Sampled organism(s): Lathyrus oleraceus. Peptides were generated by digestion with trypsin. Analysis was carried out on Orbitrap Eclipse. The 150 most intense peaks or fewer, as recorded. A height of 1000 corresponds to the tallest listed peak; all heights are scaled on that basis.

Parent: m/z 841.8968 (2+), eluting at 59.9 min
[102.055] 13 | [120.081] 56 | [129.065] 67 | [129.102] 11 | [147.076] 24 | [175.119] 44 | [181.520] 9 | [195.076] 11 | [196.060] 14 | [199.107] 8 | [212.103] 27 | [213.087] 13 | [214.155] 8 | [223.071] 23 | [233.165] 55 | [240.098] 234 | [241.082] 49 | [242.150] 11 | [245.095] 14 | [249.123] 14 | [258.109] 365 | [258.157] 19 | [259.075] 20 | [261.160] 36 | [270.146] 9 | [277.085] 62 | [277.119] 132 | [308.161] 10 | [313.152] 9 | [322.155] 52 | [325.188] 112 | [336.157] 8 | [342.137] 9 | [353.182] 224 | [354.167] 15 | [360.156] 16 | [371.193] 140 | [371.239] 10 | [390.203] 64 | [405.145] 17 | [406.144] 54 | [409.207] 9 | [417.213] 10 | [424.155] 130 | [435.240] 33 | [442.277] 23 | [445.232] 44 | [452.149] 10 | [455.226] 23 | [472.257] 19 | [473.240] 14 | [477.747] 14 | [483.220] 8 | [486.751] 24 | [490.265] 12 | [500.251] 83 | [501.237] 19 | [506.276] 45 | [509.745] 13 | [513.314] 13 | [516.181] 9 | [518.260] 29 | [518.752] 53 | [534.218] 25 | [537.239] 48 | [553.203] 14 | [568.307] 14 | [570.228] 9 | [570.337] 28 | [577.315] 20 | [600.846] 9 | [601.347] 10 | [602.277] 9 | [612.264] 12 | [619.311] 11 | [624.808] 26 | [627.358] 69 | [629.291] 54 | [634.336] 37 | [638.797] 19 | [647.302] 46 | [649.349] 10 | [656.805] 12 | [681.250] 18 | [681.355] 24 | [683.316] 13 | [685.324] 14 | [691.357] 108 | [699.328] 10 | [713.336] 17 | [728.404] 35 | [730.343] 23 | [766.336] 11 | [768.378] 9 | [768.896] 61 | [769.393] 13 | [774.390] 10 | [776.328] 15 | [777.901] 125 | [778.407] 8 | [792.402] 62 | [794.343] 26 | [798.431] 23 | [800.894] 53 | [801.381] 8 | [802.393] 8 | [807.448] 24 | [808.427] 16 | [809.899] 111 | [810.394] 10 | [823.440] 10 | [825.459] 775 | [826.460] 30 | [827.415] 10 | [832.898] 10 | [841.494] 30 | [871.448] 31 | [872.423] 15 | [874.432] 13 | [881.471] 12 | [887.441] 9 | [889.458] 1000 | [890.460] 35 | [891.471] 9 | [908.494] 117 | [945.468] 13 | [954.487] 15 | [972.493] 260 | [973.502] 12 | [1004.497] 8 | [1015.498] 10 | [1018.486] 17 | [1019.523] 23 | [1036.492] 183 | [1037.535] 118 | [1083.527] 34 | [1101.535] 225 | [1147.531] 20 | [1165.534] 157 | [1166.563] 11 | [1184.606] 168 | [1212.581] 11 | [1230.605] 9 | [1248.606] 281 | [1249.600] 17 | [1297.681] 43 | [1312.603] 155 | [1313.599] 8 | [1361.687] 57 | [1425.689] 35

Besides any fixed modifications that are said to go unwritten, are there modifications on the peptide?
Yes, the peptide bears oxidation on M6 and oxidation on M14.

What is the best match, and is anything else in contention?
EQIFEM(+15.99)PTGGAAIM(+15.99)R
Certainty: confident
Runners-up: n/a

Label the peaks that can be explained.
- 102.055: a1
- 120.081: immonium F
- 129.065: int. GA
- 175.119: y1
- 199.107: int. PT
- 214.155: int. QI-28
- 233.165: int. IF-28
- 240.098: b2-18
- 241.082: b2-17
- 242.150: int. QI
- 245.095: int. M(+15.99)P
- 249.123: int. FE-28
- 258.109: b2
- 258.157: y2-64
- 259.075: int. EM(+15.99)-18
- 261.160: int. IF
- 277.085: int. EM(+15.99)
- 277.119: int. FE
- 313.152: int. PTGG
- 322.155: y2
- 353.182: b3-18
- 354.167: b3-17
- 371.193: b3
- 371.239: y3-64
- 390.203: int. IFE
- 406.144: int. FEM(+15.99)-18
- 424.155: int. FEM(+15.99)
- 435.240: y3
- 442.277: y4-64
- 445.232: y9^2
- 455.226: int. PTGGAA
- 486.751: y10-64^2
- 490.265: a4
- 500.251: b4-18
- 501.237: b4-17
- 506.276: y4
- 509.745: y10-18^2
- 513.314: y5-64
- 518.260: b4
- 518.752: y10^2
- 537.239: int. IFEM(+15.99)
- 570.337: y6-64
- 577.315: y5
- 619.311: a5
- 624.808: y12-64^2
- 627.358: y7-64
- 629.291: b5-18
- 634.336: y6
- 647.302: b5
- 656.805: y12^2
- 691.357: y7
- 728.404: y8-64
- 730.343: b6-64
- 768.378: y14-18^2
- 774.390: y8-18
- 776.328: b6-18
- 792.402: y8
- 794.343: b6
- 809.899: parent-64^2
- 810.394: parent-64^2+i
- 825.459: y9-64
- 826.460: y9-64+i
- 832.898: parent-18^2
- 871.448: y9-18
- 872.423: y9-17
- 889.458: y9
- 890.460: y9+i
- 891.471: y9+2i
- 972.493: y10-64
- 973.502: y10-64+i
- 1018.486: y10-18
- 1036.492: y10
- 1101.535: y11-64
- 1147.531: y11-18
- 1165.534: y11
- 1248.606: y12-64
- 1249.600: y12-64+i
- 1312.603: y12
- 1313.599: y12+i
- 1361.687: y13-64
- 1425.689: y13

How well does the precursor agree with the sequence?
Against the calculated m/z of 841.8975, the error is -0.8 ppm.

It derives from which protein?
Photosystem I reaction center subunit II, chloroplastic (KIW84_046436, A0A9D4XR09, Pisum sativum), residues 105 to 119; the same sequence is also encoded elsewhere (other genes: 1).

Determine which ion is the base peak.
The peak at m/z 889.458 belongs to y9, i.e. the last 9 residues (PTGGAAIMR), charge 1+.

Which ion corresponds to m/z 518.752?
The ion y10^2 gives the peak at m/z 518.752; it corresponds to the last 10 residues (MPTGGAAIMR), charge 2+.